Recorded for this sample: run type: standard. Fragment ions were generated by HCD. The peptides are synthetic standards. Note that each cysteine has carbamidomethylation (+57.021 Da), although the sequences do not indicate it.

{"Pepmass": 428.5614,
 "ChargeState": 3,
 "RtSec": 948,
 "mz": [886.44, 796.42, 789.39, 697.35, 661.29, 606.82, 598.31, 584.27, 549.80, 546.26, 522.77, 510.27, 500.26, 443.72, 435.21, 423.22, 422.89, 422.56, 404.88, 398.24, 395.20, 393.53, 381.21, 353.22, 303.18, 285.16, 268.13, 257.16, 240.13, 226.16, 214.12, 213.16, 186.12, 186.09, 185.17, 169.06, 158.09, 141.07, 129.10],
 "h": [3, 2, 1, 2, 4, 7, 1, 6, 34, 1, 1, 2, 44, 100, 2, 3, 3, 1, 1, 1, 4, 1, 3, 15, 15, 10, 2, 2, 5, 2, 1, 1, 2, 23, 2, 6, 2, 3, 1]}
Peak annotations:
ion	m/z
y2	303.18
y4	546.26
y5	661.29
y6	789.39
y6++	395.20
y7	886.44
y7++	443.72
y8++	500.26
y9++	549.80
y10++	606.82
y10+++	404.88
b2	186.09
b3	285.16
b4	398.24
y7-NH3++	435.21
y10-NH3++	598.31
b2-NH3	169.06
b3-NH3	268.13
b4-NH3	381.21
a2	158.09
a3	257.16
parent-H2O+++	422.56
parent-NH3+++	422.89
int VL-CO	185.17
int NV-CO	186.12
int VL	213.16
int NV	214.12
int PK	226.16
int PKDQD	584.27
parent-NH3+++ M+1	423.22
Proposed peptide: ANVLPKDQDQR, probability 0.99
Mods: none
Formula: C53H90N18O19
Theoretical neutral mass: 1282.6630 Da
Neutral mass: 1282.662 Da
Order not shown by the fragments: Q8-D9, Q10-R11